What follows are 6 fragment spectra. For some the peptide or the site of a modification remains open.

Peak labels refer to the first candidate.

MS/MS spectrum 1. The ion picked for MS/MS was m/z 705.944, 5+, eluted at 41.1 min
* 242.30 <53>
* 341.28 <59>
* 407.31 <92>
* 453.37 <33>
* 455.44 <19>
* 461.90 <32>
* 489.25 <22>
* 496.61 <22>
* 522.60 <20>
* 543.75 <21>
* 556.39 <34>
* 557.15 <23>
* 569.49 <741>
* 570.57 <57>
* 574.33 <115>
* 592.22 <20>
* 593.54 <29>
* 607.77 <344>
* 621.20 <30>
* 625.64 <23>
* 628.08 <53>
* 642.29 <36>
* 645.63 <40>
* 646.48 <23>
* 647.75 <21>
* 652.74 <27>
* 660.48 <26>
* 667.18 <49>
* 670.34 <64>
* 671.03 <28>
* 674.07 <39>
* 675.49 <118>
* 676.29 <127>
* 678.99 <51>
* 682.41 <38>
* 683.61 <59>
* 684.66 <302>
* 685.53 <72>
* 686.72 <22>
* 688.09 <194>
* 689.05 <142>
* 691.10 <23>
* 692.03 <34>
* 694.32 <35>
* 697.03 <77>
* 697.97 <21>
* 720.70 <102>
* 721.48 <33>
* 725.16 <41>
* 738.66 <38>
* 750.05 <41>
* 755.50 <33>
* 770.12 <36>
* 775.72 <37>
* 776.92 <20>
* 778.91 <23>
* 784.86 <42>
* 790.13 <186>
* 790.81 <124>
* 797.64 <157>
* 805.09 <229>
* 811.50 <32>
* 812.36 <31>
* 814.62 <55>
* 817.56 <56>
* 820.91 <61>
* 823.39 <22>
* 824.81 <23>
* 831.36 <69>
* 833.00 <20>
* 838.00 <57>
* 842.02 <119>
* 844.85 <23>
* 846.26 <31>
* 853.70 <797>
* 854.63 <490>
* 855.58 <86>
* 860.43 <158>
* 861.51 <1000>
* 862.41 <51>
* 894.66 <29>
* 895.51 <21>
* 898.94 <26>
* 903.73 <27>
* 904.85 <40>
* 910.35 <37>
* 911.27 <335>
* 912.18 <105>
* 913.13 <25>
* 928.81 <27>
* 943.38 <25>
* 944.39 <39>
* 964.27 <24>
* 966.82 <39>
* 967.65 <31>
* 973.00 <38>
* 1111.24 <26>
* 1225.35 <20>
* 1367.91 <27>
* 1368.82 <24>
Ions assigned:
y15^3 or b5: 569.49
b16^3: 607.77
b12-18^2: 675.49
b12^2: 684.66
y18^3: 688.09
b6-18: 694.32
y19^3: 720.70
b14^2: 797.64
y14^2: 805.09
b7: 811.50
y15^2: 853.70
b16^2: 911.27
What it could be:
1) SHC(cam)IAE(me)VEKDAIPENLPPLTADFAEDKDVC(cam)K (0.25)
2) SHC(cam)IAEVE(me)KDAIPENLPPLTADFAEDKDVC(cam)K (0.05)
3) another sequence or form (0.70)
The fragments leave the site open.

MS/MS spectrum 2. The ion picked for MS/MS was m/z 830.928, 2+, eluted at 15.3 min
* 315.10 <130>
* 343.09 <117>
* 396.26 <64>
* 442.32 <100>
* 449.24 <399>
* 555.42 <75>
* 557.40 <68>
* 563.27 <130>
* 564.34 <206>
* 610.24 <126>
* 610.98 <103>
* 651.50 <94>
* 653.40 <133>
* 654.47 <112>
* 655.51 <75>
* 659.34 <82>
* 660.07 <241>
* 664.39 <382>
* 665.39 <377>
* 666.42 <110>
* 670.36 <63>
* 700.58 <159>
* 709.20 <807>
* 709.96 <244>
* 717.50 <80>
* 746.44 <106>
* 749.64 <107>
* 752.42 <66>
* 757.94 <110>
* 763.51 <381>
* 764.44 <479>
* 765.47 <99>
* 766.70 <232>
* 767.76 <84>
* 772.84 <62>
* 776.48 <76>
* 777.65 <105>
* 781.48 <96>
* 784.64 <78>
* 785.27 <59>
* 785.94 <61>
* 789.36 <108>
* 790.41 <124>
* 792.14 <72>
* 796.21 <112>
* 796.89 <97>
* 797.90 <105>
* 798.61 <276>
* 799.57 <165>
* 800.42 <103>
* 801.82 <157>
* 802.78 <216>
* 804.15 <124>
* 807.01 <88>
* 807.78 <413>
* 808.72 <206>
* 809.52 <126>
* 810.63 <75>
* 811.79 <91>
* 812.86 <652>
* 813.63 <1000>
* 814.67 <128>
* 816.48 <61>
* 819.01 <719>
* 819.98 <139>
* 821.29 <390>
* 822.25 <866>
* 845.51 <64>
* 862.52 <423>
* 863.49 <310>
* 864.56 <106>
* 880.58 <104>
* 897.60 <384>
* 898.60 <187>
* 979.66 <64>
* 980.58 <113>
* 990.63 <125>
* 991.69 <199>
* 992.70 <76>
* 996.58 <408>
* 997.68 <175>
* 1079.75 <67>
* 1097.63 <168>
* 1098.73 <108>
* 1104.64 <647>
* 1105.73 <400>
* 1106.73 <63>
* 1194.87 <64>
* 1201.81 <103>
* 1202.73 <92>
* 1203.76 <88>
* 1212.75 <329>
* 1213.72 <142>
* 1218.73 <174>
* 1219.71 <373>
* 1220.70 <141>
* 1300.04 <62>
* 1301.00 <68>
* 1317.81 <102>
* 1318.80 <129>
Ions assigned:
b4: 343.09
b5: 442.32
y4: 449.24
y5: 564.34
b7-17: 653.40
y12^2: 660.07
y6: 665.39
y6 iso1: 666.42
b7: 670.36
y7-18: 746.44
y7: 764.44
y7 iso1: 765.47
b8-17: 781.48
b8: 798.61
b8 iso1: 799.57
precursor-18^2: 822.25
y8-18: 845.51
y8: 863.49
y8 iso1: 864.56
b9-17: 880.58
b9: 897.60
b9 iso1: 898.60
b10-17: 979.66
y9: 991.69
y9 iso1: 992.70
b10: 996.58
b10 iso1: 997.68
b11-18: 1079.75
b11: 1097.63
b11 iso1: 1098.73
b12: 1212.75
b12 iso1: 1213.72
y11: 1219.71
y11 iso1: 1220.70
y12: 1318.80
What it could be:
1) GADVVNNKVVTN(deam)SNTK (0.80)
2) GADVVN(deam)NKVVTNSNTK (0.15)
The fragments leave the site open.

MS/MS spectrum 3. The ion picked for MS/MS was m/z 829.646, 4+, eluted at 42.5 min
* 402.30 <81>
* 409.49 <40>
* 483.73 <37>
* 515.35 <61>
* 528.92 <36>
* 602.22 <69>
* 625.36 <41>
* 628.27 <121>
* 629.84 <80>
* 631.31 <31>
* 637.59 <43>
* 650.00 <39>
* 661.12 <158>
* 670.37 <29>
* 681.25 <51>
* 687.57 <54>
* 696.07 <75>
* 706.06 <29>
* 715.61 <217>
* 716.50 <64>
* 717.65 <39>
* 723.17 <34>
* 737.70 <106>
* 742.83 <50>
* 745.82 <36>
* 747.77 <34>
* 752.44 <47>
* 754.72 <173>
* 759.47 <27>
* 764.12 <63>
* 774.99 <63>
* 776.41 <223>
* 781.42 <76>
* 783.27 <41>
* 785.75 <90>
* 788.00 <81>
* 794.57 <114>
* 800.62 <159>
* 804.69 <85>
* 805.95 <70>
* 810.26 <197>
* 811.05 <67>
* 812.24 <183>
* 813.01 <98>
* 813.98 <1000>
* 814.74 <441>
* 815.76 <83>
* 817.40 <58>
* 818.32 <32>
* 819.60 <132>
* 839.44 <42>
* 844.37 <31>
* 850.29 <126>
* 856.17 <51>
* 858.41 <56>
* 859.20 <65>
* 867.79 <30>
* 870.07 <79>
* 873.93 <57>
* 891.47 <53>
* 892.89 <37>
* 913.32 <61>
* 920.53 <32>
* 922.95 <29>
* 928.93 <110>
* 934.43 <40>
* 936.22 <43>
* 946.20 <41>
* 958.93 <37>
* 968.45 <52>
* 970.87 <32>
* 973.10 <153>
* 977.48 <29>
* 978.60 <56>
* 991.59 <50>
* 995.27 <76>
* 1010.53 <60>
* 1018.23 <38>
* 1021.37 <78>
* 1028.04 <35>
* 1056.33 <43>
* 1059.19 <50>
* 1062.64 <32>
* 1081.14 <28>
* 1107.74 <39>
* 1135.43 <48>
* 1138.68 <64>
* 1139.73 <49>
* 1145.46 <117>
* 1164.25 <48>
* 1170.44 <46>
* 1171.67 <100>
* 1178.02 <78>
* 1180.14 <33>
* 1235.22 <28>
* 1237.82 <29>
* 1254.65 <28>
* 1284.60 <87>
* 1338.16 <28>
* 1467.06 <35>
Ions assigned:
y3: 402.30
y4: 515.35
y5: 628.27
y6: 715.61
y6 iso1: 716.50
b18^3: 737.70
b8: 977.48
y8: 991.59
y21^2: 1284.60
What it could be:
1) VGTRC(pam)C(cam)TKPESERM(ox)PC(cam)TEDYLSLILNR (0.80)
2) another sequence or form (0.20)

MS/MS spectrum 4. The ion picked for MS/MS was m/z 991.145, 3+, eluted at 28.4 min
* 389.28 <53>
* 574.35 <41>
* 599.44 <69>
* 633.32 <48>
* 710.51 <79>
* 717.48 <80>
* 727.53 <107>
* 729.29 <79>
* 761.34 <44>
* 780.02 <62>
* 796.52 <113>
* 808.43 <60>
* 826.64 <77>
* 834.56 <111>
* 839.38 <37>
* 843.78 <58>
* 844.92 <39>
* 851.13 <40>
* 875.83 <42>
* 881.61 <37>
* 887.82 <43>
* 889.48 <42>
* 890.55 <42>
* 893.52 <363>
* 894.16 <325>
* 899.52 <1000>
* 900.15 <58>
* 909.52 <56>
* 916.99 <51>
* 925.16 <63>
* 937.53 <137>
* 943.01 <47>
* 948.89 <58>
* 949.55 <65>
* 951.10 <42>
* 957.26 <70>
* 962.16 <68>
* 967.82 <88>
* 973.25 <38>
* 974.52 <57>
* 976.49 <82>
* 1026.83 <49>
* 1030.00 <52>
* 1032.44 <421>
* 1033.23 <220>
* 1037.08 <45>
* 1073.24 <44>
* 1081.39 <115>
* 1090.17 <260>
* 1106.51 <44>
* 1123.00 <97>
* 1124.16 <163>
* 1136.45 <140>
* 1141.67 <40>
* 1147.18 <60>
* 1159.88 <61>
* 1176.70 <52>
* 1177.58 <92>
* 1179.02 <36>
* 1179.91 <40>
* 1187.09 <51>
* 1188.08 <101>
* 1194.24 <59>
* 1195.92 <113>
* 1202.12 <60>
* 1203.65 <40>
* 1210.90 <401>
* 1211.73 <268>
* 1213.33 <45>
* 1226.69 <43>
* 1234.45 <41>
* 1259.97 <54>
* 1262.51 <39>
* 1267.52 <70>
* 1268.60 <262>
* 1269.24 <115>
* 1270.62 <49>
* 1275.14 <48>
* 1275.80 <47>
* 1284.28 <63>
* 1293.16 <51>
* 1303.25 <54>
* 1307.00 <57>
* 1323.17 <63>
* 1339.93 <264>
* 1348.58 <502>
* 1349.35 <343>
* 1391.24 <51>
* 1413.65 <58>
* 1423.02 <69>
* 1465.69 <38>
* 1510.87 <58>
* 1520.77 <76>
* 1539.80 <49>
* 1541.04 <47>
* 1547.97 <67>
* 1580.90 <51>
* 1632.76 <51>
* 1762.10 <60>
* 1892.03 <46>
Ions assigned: nothing assigned
What it could be: unidentified

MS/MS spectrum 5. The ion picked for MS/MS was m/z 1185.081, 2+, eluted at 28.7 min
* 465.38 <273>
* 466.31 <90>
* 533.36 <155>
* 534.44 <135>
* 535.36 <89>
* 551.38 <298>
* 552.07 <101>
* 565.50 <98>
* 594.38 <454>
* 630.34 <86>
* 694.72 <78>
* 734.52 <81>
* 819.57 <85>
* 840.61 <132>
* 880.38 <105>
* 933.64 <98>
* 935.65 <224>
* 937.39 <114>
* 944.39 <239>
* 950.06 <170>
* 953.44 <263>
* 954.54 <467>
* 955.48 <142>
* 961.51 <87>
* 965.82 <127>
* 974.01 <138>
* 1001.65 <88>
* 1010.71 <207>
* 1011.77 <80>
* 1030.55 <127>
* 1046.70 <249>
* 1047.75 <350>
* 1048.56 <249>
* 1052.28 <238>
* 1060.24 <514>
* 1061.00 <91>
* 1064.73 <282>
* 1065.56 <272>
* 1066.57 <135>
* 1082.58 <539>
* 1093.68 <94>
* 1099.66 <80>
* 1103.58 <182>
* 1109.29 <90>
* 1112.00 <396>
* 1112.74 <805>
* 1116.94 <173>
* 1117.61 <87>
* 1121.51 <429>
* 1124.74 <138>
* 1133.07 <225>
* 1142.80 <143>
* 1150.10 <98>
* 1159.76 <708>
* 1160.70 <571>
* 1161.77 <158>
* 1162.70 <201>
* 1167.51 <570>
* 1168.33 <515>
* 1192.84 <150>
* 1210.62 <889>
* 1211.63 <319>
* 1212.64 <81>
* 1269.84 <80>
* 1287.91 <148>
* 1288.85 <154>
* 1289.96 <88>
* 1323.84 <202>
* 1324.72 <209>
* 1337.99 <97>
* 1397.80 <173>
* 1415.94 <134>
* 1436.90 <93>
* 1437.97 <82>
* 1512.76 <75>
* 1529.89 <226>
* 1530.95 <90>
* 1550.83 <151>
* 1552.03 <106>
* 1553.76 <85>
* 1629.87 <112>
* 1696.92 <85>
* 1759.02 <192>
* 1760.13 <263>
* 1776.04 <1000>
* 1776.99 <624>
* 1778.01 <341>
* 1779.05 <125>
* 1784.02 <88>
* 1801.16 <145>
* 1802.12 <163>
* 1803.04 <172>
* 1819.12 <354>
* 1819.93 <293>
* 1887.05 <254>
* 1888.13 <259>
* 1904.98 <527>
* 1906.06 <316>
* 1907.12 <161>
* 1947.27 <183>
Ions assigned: nothing assigned
What it could be: none found

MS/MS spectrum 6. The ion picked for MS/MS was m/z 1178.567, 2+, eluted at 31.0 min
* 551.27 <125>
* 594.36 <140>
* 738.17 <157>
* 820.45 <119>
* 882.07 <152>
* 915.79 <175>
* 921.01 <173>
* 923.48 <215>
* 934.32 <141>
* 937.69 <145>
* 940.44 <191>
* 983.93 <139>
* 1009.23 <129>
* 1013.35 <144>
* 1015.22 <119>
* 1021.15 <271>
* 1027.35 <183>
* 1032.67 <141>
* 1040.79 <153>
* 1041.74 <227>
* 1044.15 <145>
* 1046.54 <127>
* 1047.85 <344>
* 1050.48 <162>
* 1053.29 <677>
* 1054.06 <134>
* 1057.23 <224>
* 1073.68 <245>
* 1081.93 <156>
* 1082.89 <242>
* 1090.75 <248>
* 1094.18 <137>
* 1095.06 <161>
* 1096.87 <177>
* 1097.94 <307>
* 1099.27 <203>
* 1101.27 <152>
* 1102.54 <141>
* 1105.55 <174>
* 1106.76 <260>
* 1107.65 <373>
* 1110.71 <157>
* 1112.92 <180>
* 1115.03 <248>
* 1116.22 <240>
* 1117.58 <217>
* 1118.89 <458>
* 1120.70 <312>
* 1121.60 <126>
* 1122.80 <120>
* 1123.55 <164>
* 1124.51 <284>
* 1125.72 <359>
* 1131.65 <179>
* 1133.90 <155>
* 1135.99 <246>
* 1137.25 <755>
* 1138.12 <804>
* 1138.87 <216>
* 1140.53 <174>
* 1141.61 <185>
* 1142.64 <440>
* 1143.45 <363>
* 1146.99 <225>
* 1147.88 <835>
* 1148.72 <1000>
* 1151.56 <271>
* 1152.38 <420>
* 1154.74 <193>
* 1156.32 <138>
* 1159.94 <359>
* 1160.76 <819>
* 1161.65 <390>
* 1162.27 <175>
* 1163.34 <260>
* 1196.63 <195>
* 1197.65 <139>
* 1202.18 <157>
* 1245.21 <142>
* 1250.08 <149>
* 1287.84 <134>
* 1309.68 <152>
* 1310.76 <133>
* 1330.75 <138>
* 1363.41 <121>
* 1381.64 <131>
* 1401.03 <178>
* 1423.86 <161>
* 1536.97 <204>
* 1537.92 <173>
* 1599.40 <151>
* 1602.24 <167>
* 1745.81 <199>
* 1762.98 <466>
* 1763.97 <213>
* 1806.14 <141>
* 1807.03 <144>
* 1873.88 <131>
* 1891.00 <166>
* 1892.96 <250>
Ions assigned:
y4: 551.27
b5: 594.36
b7: 820.45
y14^2: 882.07
y7-17: 923.48
y7: 940.44
b9: 1047.85
b10-18: 1142.64
b10-18 iso1: 1143.45
b10: 1160.76
b10 iso1: 1161.65
y9: 1196.63
y9 iso1: 1197.65
y10: 1309.68
y10 iso1: 1310.76
y12: 1536.97
y12 iso1: 1537.92
y14: 1762.98
y14 iso1: 1763.97
b15: 1806.14
b15 iso1: 1807.03
What it could be:
1) HLVDEPQ(deam)NLIKQNC(cam)DQFEK (0.75)
2) HLVDEPQNLIKQ(deam)NC(cam)DQFEK (0.15)
3) HLVDEPQN(deam)LIKQNC(cam)DQFEK (0.05)
The fragments leave the site open.

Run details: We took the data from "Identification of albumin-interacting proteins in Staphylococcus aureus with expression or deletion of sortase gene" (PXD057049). Sample origin: Staphylococcus aureus. Recorded for this sample: genotype: wild type; treatment: albumin bait; extract: albumin pull-down. Protease used: trypsin. Run on LTQ Orbitrap Elite, fragmented with CID. Low-resolution MS/MS; allow 0.5 m/z on fragment masses.